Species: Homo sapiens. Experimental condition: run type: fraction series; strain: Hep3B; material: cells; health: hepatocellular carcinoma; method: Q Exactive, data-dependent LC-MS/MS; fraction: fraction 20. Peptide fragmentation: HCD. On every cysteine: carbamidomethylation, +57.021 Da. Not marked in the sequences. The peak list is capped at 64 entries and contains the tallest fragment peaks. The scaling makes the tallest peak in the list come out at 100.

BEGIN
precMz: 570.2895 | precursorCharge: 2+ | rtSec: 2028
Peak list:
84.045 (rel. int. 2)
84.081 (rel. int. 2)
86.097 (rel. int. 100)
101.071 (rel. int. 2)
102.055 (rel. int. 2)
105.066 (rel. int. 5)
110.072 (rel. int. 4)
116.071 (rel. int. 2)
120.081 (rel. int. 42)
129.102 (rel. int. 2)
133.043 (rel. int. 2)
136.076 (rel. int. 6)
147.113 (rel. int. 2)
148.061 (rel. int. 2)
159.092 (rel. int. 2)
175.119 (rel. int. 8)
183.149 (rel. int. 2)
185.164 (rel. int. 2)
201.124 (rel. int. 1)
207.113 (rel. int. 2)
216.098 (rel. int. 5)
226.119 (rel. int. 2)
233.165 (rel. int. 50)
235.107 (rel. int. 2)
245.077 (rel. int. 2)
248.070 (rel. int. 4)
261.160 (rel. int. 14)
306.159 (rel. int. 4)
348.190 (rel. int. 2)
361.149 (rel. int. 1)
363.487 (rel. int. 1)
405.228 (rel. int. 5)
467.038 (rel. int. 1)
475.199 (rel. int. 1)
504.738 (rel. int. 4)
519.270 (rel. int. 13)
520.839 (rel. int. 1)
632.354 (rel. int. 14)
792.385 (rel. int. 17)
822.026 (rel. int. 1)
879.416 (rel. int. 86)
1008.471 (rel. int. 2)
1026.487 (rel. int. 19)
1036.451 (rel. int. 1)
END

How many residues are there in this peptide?
9 residues long.

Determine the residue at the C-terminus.
Arginine [R].

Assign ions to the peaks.
y1 +R	175.119
y2 +M	306.159
y3 +V	405.228
y4 +N	519.270
y5 +L	632.354
y6 +C	792.385
y7 +S	879.416
y8 +F	1026.487
b2 +IF	261.160
b3 +S	348.190
y8-H2O	1008.471
y8-H2O^2	504.738
a2	233.165
int FS-CO	207.113
int FS	235.107
int SC	248.070
int SCLN	475.199
immonium L/I	86.097
immonium F	120.081
immonium C(cam)	133.043

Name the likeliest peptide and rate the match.
IFSCLNVMR, confident

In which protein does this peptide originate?
Bleomycin hydrolase (BLMH, Q13867), residues 75 to 83.

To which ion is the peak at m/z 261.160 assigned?
The peak at m/z 261.160 is the ion b2, which here means the first 2 residues (IF), charge 1+.

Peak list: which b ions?
b2 and b3.